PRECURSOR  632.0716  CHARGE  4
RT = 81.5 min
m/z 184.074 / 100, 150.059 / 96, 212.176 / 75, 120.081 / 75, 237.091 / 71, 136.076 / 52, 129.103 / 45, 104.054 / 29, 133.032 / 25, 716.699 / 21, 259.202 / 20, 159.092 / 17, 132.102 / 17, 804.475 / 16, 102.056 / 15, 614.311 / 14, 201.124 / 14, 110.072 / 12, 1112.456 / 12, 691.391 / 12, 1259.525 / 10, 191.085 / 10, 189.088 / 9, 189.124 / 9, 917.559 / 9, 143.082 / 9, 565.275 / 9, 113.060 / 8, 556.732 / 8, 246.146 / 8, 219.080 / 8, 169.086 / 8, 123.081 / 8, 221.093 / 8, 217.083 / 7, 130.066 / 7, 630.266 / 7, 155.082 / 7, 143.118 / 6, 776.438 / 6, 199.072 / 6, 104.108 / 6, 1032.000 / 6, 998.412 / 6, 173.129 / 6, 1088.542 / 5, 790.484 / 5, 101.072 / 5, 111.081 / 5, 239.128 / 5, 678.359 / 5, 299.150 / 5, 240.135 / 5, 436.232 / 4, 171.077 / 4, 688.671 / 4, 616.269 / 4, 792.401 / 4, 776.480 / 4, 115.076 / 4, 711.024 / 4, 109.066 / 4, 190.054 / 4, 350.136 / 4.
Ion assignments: 150.059 [y1] | 237.091 [y2] | 221.093 [b2] | 350.136 [b3] | 998.412 [b8] | 1112.456 [b9] | 556.732 [b9²⁺] | 1259.525 [b10] | 630.266 [b10²⁺] | 1032.000 [b18²⁺] | 1088.542 [b19²⁺] | 219.080 [y2-H2O] | 155.082 [int. GP] | 173.129 [int. LS-CO] | 201.124 [int. LS] | 102.056 [imm(E)] | 104.054 [imm(M)] | 110.072 [imm(H)] | 120.081 [imm(F)] | 136.076 [imm(Y)]
Plausible peptides:
  YGEKFEDENFILKHTGPGILSM (probable, 90%)
Molecular formula: C115H173N27O35S
Bond coverage: 9 of 21
Species: Mus musculus
Precursor neutral mass: 2524.257 Da

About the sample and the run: The biological source of the sample is Mus musculus. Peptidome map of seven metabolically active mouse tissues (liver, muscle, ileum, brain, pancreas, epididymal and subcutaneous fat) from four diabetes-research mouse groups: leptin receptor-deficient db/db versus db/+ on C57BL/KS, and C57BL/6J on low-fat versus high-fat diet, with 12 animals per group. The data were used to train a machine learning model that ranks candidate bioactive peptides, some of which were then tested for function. Recorded for this sample: material: brain; strain: C57BL/KS; genotype: Lepr db/+; health: lean control; time: age 15 weeks. Protease treatment was omitted before the peptides were measured. The spectra were recorded with HCD fragmentation.